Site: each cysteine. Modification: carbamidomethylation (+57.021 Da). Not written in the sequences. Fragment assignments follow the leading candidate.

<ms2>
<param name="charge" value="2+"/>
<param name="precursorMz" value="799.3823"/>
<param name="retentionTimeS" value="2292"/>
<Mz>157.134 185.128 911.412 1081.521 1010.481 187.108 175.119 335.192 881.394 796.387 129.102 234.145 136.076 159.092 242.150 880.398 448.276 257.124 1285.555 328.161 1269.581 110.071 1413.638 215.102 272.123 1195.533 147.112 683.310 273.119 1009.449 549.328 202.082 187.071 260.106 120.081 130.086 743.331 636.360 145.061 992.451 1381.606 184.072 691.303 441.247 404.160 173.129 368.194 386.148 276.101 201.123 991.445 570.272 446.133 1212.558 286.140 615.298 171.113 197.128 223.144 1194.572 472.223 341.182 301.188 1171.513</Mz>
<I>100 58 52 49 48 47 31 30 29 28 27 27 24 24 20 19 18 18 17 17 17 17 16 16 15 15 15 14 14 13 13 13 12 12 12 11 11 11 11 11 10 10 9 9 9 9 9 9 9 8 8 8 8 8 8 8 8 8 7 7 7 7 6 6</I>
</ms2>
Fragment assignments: 129.102 -> y1-H2O+; 130.086 -> y1-NH3+; 145.061 -> GS internal; 147.112 -> y1+; 157.134 -> a2+; 171.113 -> LG internal; 184.072 -> GSG-H2O internal; 185.128 -> b2+; 187.108 -> VD-CO internal; 202.082 -> GSG internal; 215.102 -> VD internal; 234.145 -> y2+; 242.150 -> b3+; 260.106 -> GMA internal; 276.101 -> SGM internal; 286.140 -> AVD internal; 335.192 -> y3+; 368.194 -> b5-H2O+; 448.276 -> y4+; 549.328 -> y5+; 570.272 -> b7-H2O+; 636.360 -> y6+; 796.387 -> y7+; 911.412 -> y8+; 1010.481 -> y9+; 1081.521 -> y10+; 1195.533 -> y11-NH3+; 1212.558 -> y11+; 1269.581 -> y12+; 1413.638 -> y14+
Interpretation: ALGSGMAVDCSTLTSK (very high)
Theoretical neutral mass: 1596.7487 Da | Intensity explained: 62% | Cleavages seen: 14 of 15 | Protein match: Tumor-associated calcium signal transducer 2 (TACSTD2, P09758) | Residues: 57-72 | Species: Homo sapiens | Precursor neutral mass: 1596.750 Da

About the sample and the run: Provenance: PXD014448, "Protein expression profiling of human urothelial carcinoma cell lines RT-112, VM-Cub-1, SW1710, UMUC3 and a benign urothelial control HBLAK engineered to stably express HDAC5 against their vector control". Species of origin: Homo sapiens. Experimental condition: strain: VM-CUB-1; material: cultured cells; genotype: empty vector control; health: urothelial carcinoma; medium: DMEM GlutaMAX with 10% fetal calf serum. The peptides result from digestion with trypsin. Spectra from Q Exactive, fragmentation method HCD.